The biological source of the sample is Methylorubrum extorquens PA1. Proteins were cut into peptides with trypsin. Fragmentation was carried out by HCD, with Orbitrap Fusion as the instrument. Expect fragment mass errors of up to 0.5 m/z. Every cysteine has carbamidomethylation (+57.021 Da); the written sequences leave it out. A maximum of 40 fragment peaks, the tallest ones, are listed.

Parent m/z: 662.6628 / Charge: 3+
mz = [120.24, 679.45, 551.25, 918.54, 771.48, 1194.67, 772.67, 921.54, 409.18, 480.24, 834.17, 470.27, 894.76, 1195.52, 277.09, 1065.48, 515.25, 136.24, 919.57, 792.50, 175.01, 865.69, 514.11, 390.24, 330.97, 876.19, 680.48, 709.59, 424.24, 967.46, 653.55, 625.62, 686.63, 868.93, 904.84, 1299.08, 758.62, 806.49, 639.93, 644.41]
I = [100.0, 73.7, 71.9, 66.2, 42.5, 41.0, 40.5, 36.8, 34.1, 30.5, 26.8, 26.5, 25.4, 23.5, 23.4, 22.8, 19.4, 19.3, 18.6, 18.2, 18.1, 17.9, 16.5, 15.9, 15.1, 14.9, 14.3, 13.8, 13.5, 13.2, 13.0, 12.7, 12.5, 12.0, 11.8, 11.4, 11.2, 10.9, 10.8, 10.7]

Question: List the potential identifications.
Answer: RVVDEGDFFEIQAAYAR (99%)

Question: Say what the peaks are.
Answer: imm F 120.24; y6 679.45; y5 551.25; b8 918.54; b7 771.48; b10 1194.67; y8 921.54; y3 409.18; y4 480.24; b4 470.27; b10 M+1 1195.52; b9 1065.48; imm Y 136.24; b8 M+1 919.57; y7 792.50; y1 175.01; y15^2 865.69; y6 M+1 680.48; b12-18^2 709.59

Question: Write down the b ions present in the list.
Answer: b4, b7, b8, b9 and b10.